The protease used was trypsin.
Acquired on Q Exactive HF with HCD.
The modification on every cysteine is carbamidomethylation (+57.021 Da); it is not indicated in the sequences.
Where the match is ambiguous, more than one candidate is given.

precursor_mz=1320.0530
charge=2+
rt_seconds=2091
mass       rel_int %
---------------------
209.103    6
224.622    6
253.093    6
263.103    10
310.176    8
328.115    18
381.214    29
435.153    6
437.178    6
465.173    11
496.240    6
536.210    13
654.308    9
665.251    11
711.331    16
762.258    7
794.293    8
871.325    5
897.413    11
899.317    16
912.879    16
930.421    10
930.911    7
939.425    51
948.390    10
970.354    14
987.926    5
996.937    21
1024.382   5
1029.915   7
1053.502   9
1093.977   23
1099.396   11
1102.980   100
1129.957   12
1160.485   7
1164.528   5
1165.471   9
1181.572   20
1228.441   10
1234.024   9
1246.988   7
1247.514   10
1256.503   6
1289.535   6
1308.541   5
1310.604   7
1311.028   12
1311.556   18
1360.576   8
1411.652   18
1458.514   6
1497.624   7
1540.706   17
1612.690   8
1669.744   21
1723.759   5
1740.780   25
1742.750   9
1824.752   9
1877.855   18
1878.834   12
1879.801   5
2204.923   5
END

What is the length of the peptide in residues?
It contains 23 residues.

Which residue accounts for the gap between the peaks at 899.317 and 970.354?
With a residue mass of 71.037, alanine (A) matches the gap of 71.037.

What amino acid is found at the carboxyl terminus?
K = lysine.

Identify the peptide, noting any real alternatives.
{"GDFDPDDHAEETEQRWGGTDAYK": "99%"}

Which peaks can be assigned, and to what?
209.103 HA internal
253.093 DH internal
263.103 DF internal
310.176 y2
328.115 DPD internal
381.214 y3
435.153 b4
465.173 PDDH internal
496.240 y4
536.210 PDDHA internal
654.308 y6
665.251 b12++
711.331 y7
762.258 b7
871.325 a8
897.413 y8
899.317 b8
930.421 y16-H2O++
930.911 y16-NH3++
939.425 y16++
970.354 b9
987.926 y17-H2O++
996.937 y17++
1053.502 y9
1093.977 y19-H2O++
1099.396 b10
1102.980 y19++
1129.957 b20++
1160.485 y20++
1164.528 y10-NH3
1165.471 b21++
1181.572 y10
1228.441 b11
1234.024 y21++
1246.988 b22++
1310.604 y11
1311.028 precursor-H2O++
1411.652 y12
1458.514 b13
1540.706 y13
1669.744 y14
1723.759 y15-NH3
1740.780 y15
1877.855 y16
2204.923 y19

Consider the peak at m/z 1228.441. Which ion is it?
Peak m/z 1228.441 -> b11: the first 11 residues (GDFDPDDHAEE), charge 1+.